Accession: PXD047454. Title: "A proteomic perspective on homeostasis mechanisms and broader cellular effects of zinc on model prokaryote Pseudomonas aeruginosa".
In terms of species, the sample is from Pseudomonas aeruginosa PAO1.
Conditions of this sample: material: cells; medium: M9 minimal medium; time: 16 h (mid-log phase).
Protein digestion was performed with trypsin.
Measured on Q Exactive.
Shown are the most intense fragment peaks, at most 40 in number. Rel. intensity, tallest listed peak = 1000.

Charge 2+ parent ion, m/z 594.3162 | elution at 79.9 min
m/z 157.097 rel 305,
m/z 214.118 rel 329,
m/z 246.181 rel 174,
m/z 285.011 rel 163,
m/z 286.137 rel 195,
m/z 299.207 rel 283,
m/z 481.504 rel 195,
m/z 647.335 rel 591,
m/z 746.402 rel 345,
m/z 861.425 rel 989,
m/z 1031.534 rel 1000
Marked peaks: y2 = 246.181, y6 = 647.335, y7 = 746.402, y8 = 861.425, y10 = 1031.534, b2 = 157.097, b3 = 214.118, int GLD = 286.137
Peptide matches:
1. GVGLDVANSEVK	99%
PTMs: none
Calculated monoisotopic mass: 1186.6194 Da
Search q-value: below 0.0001
Protein match: Chemotaxis protein CheA (chpA, Q9I696)
Location: 2139-2150
Organism: Pseudomonas aeruginosa
Measured neutral mass: 1186.618 Da
Residues the ladder does not order: G1-V2, A7-E10, V11-K12